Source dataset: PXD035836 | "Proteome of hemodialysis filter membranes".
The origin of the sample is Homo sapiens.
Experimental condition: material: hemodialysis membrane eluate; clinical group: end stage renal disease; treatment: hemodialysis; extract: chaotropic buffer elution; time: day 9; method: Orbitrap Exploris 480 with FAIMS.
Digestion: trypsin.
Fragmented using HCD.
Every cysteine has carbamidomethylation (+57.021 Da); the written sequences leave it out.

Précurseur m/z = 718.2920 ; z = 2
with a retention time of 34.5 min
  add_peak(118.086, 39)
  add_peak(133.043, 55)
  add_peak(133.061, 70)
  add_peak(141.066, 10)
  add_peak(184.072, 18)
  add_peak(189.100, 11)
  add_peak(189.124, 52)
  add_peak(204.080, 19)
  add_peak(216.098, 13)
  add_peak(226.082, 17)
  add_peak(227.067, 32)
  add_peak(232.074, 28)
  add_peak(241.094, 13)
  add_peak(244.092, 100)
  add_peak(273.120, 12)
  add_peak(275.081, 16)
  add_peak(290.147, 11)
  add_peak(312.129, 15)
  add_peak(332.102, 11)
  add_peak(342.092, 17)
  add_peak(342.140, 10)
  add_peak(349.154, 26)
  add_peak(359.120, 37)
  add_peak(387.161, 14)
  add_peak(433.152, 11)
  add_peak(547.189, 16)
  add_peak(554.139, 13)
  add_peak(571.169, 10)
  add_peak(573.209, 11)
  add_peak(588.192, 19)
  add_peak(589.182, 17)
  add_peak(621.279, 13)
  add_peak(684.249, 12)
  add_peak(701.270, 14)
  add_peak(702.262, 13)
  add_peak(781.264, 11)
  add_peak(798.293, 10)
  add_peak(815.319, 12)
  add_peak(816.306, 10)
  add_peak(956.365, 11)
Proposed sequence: DQDNDLNTGNCAV
Probability correct: 0.99
Modified residues: only the fixed ones | Chemical formula: C54H86N18O26S | Calculated monoisotopic mass: 1434.5681 Da | Precursor error: +0.9 ppm | Matched intensity: 69% | Protein match: Ficolin-2 (FCN2, Q15485) | Measured neutral mass: 1434.569 Da | Peptide ends: one end was not made by the enzyme | Stretches of unproven order: D1-Q2, N4-D5, T8-N10
Fragment matches:
  244.092 b2
  133.043 immonium C(cam)
  189.124 y2
  118.086 y1
  359.120 b3
  227.067 b2-NH3
  232.074 internal CA
  349.154 y3
  588.192 b5
  204.080 internal CA-CO
  226.082 b2-H2O
  342.092 b3-NH3
  275.081 internal NC
  387.161 internal NTGN
  701.270 b6
  216.098 a2
  684.249 b6-NH3
  815.319 b7
  273.120 internal NTG
  956.365 b9-NH3
  332.102 internal GNC
  433.152 internal TGNC
  798.293 b7-NH3
  571.169 b5-NH3